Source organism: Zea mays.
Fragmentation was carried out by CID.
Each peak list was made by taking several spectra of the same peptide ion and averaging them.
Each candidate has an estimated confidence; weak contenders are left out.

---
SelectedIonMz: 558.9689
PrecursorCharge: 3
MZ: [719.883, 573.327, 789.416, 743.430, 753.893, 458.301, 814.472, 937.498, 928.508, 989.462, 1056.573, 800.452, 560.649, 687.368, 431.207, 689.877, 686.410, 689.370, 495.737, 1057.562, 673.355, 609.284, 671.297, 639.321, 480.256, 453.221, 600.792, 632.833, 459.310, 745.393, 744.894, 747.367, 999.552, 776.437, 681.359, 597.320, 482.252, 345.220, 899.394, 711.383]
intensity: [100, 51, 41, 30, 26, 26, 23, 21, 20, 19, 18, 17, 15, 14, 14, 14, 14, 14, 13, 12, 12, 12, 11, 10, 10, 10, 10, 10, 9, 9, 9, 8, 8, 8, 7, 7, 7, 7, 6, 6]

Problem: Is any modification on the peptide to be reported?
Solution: No, none.

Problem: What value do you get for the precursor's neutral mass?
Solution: Multiplying (m/z − 1.00728) by 3 gives a neutral mass of 1673.885 Da.

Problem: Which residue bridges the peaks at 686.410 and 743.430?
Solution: Measured gap 57.020 versus residue mass 57.021: a match to glycine (G).

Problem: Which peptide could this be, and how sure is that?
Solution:
1. PAELAHGANAGLDIAVR, probability 99%

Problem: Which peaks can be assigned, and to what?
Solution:
ion	m/z
y3	345.220
b9++	431.207
y4	458.301
y4 isotope	459.310
b5	482.252
y5	573.327
y12++	597.320
b13++	609.284
y13++	632.833
y6	686.410
y14++	689.370
y14++ isotope	689.877
y7	743.430
y15-H2O++	744.894
y15-NH3++	745.393
b8	747.367
y15++	753.893
y16++	789.416
y8	814.472
y9	928.508
b11	989.462
y10	999.552
y11	1056.573
y11 isotope	1057.562

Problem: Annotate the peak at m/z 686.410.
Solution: The ion y6 gives the peak at m/z 686.410; it corresponds to the last 6 residues (LDIAVR), charge 1+.

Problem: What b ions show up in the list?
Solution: b5, b8, b9, b11 and b13.